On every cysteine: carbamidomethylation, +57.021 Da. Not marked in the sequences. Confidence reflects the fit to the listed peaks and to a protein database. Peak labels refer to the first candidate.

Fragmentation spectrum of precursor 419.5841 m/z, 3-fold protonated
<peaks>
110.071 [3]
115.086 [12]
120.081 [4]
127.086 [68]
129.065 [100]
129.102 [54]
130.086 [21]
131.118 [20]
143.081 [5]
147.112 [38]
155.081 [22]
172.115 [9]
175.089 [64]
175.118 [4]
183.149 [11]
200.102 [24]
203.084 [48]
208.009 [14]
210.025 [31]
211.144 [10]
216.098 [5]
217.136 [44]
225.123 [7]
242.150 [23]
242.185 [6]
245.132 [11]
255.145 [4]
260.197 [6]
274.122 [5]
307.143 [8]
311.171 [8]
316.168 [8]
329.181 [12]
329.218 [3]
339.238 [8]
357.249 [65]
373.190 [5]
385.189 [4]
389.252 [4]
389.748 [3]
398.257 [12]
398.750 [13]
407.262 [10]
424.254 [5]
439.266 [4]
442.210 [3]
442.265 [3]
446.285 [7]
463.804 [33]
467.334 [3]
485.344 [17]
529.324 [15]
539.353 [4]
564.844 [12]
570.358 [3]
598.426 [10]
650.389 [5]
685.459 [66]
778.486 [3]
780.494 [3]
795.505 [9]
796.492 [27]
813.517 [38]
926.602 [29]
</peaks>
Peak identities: 147.11 is y1 +K | 260.20 is y2 +I | 357.25 is y3 +P | 485.34 is y4 +K | 598.43 is y5 +L | 685.46 is y6 +S | 813.52 is y7 +Q | 407.26 is y7(2+) | 926.60 is y8 +L | 463.80 is y8(2+) | 529.32 is y9(2+) +M | 564.84 is y10(2+) +A | 129.07 is b2 +GA | 200.10 is b3 +A | 129.10 is y1-18 | 130.09 is y1-17 | 242.19 is y2-18 | 339.24 is y3-18 | 467.33 is y4-18 | 795.51 is y7-18 | 796.49 is y7-17 | 398.26 is y7-18(2+) | 398.75 is y7-17(2+) | 115.09 is int. AA-28 | 143.08 is int. AA | 175.09 is int. AM-28 | 183.15 is int. PI-28 | 203.08 is int. AM | 211.14 is int. PI | 216.10 is int. QS | 217.14 is int. ML-28 | 242.15 is int. LQ | 245.13 is int. ML | 274.12 is int. AAM | 311.17 is int. LQS-18 | 316.17 is int. AML | 329.18 is int. LQS | 329.22 is int. SLK | 373.19 is int. MLQ | 442.27 is int. LQSL
Call: GAAMLQSLKPIK
Estimated confidence: 99%
Modified residues: none | Calculated monoisotopic mass: 1255.7322 Da | Precursor mass error: -1.4 ppm | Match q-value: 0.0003 | Protein match: BnaAnng05720D protein (BnaAnng05720D, A0A078HPD4) | Species: Brassica napus | Order not fixed by the main ion series: G1-A2

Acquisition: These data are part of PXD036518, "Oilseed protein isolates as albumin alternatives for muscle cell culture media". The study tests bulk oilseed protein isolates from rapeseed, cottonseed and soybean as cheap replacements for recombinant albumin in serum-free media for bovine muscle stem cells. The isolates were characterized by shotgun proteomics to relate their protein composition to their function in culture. Digestion enzyme: trypsin. Acquired on Orbitrap Exploris 480 with HCD.